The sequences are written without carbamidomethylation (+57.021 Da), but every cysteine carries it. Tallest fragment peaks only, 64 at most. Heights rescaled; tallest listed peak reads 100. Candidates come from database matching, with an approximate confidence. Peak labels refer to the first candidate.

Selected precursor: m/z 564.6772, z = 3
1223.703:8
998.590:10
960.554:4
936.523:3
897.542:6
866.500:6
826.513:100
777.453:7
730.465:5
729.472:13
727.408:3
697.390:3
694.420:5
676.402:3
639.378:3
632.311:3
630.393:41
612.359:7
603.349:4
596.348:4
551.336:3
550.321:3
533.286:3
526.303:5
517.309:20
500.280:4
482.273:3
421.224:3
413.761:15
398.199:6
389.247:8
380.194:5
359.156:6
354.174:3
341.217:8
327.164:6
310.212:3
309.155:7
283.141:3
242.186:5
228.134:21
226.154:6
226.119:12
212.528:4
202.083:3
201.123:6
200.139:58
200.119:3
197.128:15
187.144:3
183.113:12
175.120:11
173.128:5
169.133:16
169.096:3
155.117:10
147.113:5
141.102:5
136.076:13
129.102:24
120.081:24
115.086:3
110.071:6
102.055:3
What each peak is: {"175.120": "y1", "389.247": "y3", "517.309": "y4", "630.393": "y5", "729.472": "y6", "826.513": "y7", "413.761": "y7^2", "897.542": "y8", "998.590": "y9", "1223.703": "y11", "612.359": "y11^2", "676.402": "y12^2", "228.134": "b2", "341.217": "b3", "694.420": "b6", "866.500": "b8", "500.280": "y4-17", "603.349": "y11-18^2", "226.154": "b4-18^2", "777.453": "b7-18", "200.139": "a2", "141.102": "int(AP-28)", "169.096": "int(AP)", "169.133": "int(PV-28)", "197.128": "int(PV)", "226.119": "int(PQ)", "242.186": "int(LK)", "309.155": "int(PQT-18)", "310.212": "int(PVI)", "327.164": "int(PQT)", "398.199": "int(PQTA)"}
Best match: NLLKPQTAPVIQTLR
Confidence: 99%
PTMs: none
Calculated mass: 1691.0094 Da
Error: +0.2 ppm
Species: Mus musculus
Precursor neutral mass: 1691.010 Da

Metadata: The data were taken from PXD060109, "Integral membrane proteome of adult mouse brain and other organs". Sampled organism(s): Mus musculus. Experimental condition: genotype: wild type; material: spleen; extract: integral membrane fraction (carbonate-extracted); time: adult. The peptides come from proteins digested with trypsin.